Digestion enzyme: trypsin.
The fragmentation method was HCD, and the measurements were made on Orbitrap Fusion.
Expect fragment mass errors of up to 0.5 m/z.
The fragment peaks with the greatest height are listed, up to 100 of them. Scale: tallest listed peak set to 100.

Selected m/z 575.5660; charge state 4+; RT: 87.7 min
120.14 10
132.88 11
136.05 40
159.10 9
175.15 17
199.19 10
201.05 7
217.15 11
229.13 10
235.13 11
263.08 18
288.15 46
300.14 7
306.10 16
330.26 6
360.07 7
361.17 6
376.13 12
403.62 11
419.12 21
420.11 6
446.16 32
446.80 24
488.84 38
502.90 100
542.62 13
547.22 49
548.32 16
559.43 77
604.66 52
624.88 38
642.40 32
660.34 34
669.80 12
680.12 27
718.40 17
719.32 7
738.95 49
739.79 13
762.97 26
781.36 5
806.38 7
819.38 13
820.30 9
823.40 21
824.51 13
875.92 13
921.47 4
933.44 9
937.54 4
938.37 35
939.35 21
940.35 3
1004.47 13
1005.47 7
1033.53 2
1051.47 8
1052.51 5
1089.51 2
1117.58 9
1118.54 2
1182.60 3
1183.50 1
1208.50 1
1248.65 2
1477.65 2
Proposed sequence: IAREHGGIGLIMIDYLQLMR
Conf.: confident, 99%
Modifications: none | Chemical formula: C102H171N29O27S2 | Calculated monoisotopic mass: 2298.2341 Da | Precursor error: +0.4 ppm | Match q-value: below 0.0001 | Measured neutral mass: 2298.235 Da | Residues the ladder does not order: I1-G9
Assignments:
  502.90 b10(2+)
  559.43 b11(2+)
  738.95 b14(2+)
  547.22 y4
  288.15 y2-H2O
  136.05 immonium Y
  624.88 b12(2+)
  938.37 y7
  660.34 y5
  642.40 y5-H2O
  446.16 b9(2+)
  419.12 y3
  823.40 y6
  939.35 y7 isotope
  175.15 y1
  306.10 y2
  548.32 y4 isotope
  1004.47 b10
  824.51 y6 isotope
  1117.58 b11
  1051.47 y8
  1005.47 b10 isotope
  420.11 y3 isotope
  1052.51 y8 isotope
  921.47 y7-NH3
  1182.60 y9
  1118.54 b11 isotope
  1248.65 b12
  1033.53 y8-H2O
  1183.50 y9 isotope